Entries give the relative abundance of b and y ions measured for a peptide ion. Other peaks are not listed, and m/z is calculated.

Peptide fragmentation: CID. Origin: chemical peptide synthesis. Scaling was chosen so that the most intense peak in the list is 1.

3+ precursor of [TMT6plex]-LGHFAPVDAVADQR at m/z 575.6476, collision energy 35
1041.532/0.04 y10
970.495/0.52 y9
873.442/0.06 y8
775.912/0.12 b13 2+
774.374/0.30 y7
755.440/0.89 b5
711.883/0.45 b12 2+
684.403/0.15 b4
659.347/0.16 y6
654.369/0.11 b11 2+
618.851/0.24 b10 2+
594.804/0.02 y11 2+
588.310/0.14 y5
569.316/0.08 b9 2+
537.335/0.34 b3
533.798/0.28 b8 2+
521.270/0.14 y10 2+
489.242/0.24 y4
485.751/1.00 y9 2+
476.284/0.26 b7 2+
426.750/0.08 b6 2+
418.204/0.07 y3
400.276/0.04 b2
378.224/0.96 b5 2+
343.254/0.52 b1
303.178/0.46 y2
269.171/0.12 b3 2+

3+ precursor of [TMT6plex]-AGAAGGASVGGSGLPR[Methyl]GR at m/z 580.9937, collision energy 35
1242.664/0.08 b14
1129.580/0.10 b13
1072.558/0.04 b12
1056.591/0.02 y11
985.526/0.05 b11
969.559/0.04 y10
928.505/0.11 b10
871.484/0.24 b9
870.490/0.37 y9
813.469/0.12 y8
783.931/0.43 b17 2+
772.415/1.00 b8
756.448/0.77 y7
755.420/0.51 b16 2+
720.887/0.87 y17 2+
692.376/0.21 y16 2+
685.383/0.70 b7
669.415/0.11 y6
656.858/0.33 y15 2+
614.346/0.69 b6
612.394/0.12 y5
592.828/0.07 y13 2+
557.324/0.43 b5
528.799/0.18 y11 2+
500.303/0.42 b4
499.310/0.25 y4
485.283/0.26 y10 2+
429.266/0.23 b3
407.238/0.14 y8 2+
402.257/0.02 y3
378.727/0.11 y7 2+
358.229/0.06 b2
335.211/0.13 y6 2+
306.701/0.05 y5 2+
301.207/0.11 b1
232.140/0.11 y2
175.119/0.02 y1

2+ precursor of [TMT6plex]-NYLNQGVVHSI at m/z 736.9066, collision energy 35
1129.600/0.02 y10
1117.620/1.00 b8
1018.552/0.59 b7
966.537/0.02 y9
919.484/0.16 b6
862.462/0.10 b5
853.453/0.03 y8
671.359/0.62 b10 2+
627.843/0.91 b9 2+
620.361/0.11 b3
611.351/0.04 y6
507.276/0.07 b2
455.261/0.08 y4
356.193/0.19 y3
344.213/0.02 b1
306.179/0.01 y6 2+

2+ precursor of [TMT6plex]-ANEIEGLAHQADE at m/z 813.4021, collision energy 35
1325.597/0.01 y12
1164.621/0.18 b9
1082.511/0.04 y10
1027.562/0.61 b8
969.427/0.04 y9
956.525/0.37 b7
843.441/0.13 b6
840.385/0.09 y8
786.419/0.25 b5
783.363/0.05 y7
739.875/0.97 b12 2+
682.362/0.51 b11 2+
670.279/0.12 y6
663.302/0.01 y12 2+
657.377/0.11 b4
646.843/1.00 b10 2+
599.242/0.21 y5
582.814/0.33 b9 2+
544.293/0.10 b3
541.759/0.01 y10 2+
462.183/0.06 y4
415.250/0.02 b2
301.207/0.01 b1

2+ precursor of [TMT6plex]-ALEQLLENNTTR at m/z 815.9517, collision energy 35
1456.785/0.19 b11
1355.737/0.08 b10
1330.696/0.55 y11
1254.689/0.14 b9
1217.612/0.56 y10
1140.646/0.22 b8
1088.569/0.69 y9
1026.603/0.92 b7
960.511/0.48 y8
897.561/0.76 b6
847.427/0.56 y7
784.477/1.00 b5
734.343/0.45 y6
671.393/0.84 b4
605.300/0.94 y5
544.788/0.14 y9 2+
543.334/0.85 b3
491.257/0.10 y4
480.759/0.01 y8 2+
424.217/0.02 y7 2+
414.291/0.42 b2
377.214/0.06 y3
301.207/0.46 b1
276.167/0.05 y2

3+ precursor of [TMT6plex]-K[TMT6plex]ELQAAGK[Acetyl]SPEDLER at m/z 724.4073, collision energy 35
1455.744/0.04 y13
1413.847/0.04 b9
1342.660/0.05 y12
1326.815/0.08 b8
1214.601/0.19 y11
1156.709/0.06 b7
1143.564/0.20 y10
1099.688/0.12 b6
1072.527/0.43 y9
1028.651/0.09 b5
1015.505/0.12 y8
999.051/0.45 b14 2+
957.613/0.14 b4
934.530/0.13 b13 2+
877.988/1.00 b12 2+
845.400/0.53 y7
829.555/0.11 b3
820.475/0.25 b11 2+
758.368/0.51 y6
755.953/0.02 b10 2+
716.471/0.08 b2
707.427/0.78 b9 2+
671.833/0.05 y12 2+
663.911/0.67 b8 2+
661.315/0.08 y5
587.428/0.10 b1
578.858/0.27 b7 2+
572.286/0.01 y10 2+
550.347/0.74 b6 2+
536.767/0.13 y9 2+
532.273/0.25 y4
514.829/0.58 b5 2+
508.256/0.03 y8 2+
479.310/0.66 b4 2+
423.204/0.01 y7 2+
417.246/0.51 y3
415.281/0.27 b3 2+
379.688/0.04 y6 2+
358.739/0.34 b2 2+
331.161/0.01 y5 2+
304.162/0.02 y2
294.218/0.03 b1 2+

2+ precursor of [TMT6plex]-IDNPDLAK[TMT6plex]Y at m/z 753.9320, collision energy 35
1164.610/0.02 y8
1049.583/0.01 y7
968.525/0.04 b7
935.540/0.89 y6
897.488/0.02 b6
838.487/0.01 y5
784.404/0.22 b5
723.460/0.37 y4
663.395/0.60 b8 2+
610.376/0.06 y3
582.809/0.02 y8 2+
572.324/1.00 b3
539.339/0.07 y2
458.281/0.03 b2

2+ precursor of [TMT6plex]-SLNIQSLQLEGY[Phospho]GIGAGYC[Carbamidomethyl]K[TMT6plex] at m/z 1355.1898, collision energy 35
1953.988/0.14 b16
1924.908/0.30 y15
1882.951/0.12 b15
1837.876/0.16 y14
1825.930/0.28 b14
1724.792/0.03 y13
1712.846/0.06 b13
1655.824/0.23 b12
1596.733/0.31 y12
1412.795/0.22 b11
1355.773/0.06 b10
1297.585/1.00 y9
1226.731/0.68 b9
1113.646/0.77 b8
1083.529/0.07 y17 2+
1054.555/0.60 y8
1026.987/0.07 y16 2+
997.534/0.27 y7
985.588/0.40 b7
962.958/0.04 y15 2+
919.441/0.01 y14 2+
884.450/0.99 y6
872.504/0.29 b6
862.899/0.02 y13 2+
827.428/0.19 y5
785.472/0.51 b5
756.391/0.42 y4
699.370/0.12 y3
657.413/0.33 b4
544.329/0.30 b3
536.306/0.16 y2
430.286/0.07 b2
376.276/0.02 y1

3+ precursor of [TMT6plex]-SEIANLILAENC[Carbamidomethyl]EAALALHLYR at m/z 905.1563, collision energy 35
1743.885/0.06 y15
1686.857/0.02 b13
1630.801/0.11 y14
1559.763/0.09 y13
1557.814/0.02 b12
1430.721/0.22 y12
1397.784/0.08 b11
1316.678/0.23 y11
1283.741/0.32 b10
1270.175/0.14 b21 2+
1199.133/0.02 y21 2+
1188.643/0.27 b20 2+
1156.647/0.35 y10
1154.698/0.41 b9
1134.612/0.12 y20 2+
1132.101/0.34 b19 2+
1083.661/0.74 b8
1078.070/0.04 y19 2+
1042.552/0.06 y18 2+
1027.605/0.46 y9
985.530/0.06 y17 2+
970.577/1.00 b7
956.568/0.49 y8
885.531/0.51 y7
872.446/0.63 y15 2+
857.493/0.89 b6
815.904/0.38 y14 2+
780.385/0.16 y13 2+
772.446/0.72 y6
744.409/0.57 b5
715.864/0.12 y12 2+
701.409/0.57 y5
658.843/0.13 y11 2+
630.366/0.13 b4
588.325/0.62 y4
578.827/0.02 y10 2+
559.329/0.12 b3
514.306/0.08 y9 2+
478.787/0.02 y8 2+
451.266/0.16 y3
446.245/0.08 b2
443.269/0.03 y7 2+
386.727/0.03 y6 2+
351.208/0.01 y5 2+
338.182/0.07 y2
317.202/0.01 b1
294.666/0.01 y4 2+